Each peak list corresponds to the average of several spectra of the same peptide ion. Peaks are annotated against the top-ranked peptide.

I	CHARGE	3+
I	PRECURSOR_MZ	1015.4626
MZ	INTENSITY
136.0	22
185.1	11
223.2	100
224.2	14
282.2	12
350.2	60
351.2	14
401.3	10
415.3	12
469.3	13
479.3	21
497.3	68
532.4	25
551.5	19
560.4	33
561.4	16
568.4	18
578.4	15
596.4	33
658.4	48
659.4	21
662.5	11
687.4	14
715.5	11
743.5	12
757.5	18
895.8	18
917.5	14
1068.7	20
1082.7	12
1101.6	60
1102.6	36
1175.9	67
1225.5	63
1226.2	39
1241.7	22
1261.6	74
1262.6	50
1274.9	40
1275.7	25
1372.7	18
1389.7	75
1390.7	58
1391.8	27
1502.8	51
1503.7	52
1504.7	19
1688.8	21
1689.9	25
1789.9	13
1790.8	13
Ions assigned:
y5: 658.4
y6: 757.5
y7: 917.5
y9: 1101.6
y9 2+: 551.5
y10: 1261.6
y11: 1389.7
y12: 1502.8
y13: 1688.8
y14: 1789.9
y14 2+: 895.8
y20 2+: 1175.9
y21 2+: 1225.5
y22 2+: 1274.9
b3: 350.2
b4: 497.3
b5: 596.4
y11-NH3: 1372.7
b4-H2O: 479.3
b5-H2O: 578.4
a2: 223.2
a4: 469.3
a5: 568.4
b3 iso1: 351.2
y5 iso1: 659.4
y9 iso1: 1102.6
y10 iso1: 1262.6
y11 iso1: 1390.7
y12 iso1: 1503.7
y13 iso1: 1689.9
y14 iso1: 1790.8
Candidate peptides:
1. SYVM(ox)VVDTGSSLTWLQC(cam)SPC(cam)VVSC(cam)HR, almost certain, 99%
Calculated monoisotopic mass: 3043.3660 Da | Matched intensity: 77% | Backbone bonds with an ion: 13 of 25 | Residues whose order the peaks leave open: S1-V3, D7-L12, S18-P19, V22-R26

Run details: The sample originates from Zea mays. Which fragmentation method? HCD. Expect fragment mass errors of up to 0.5 m/z.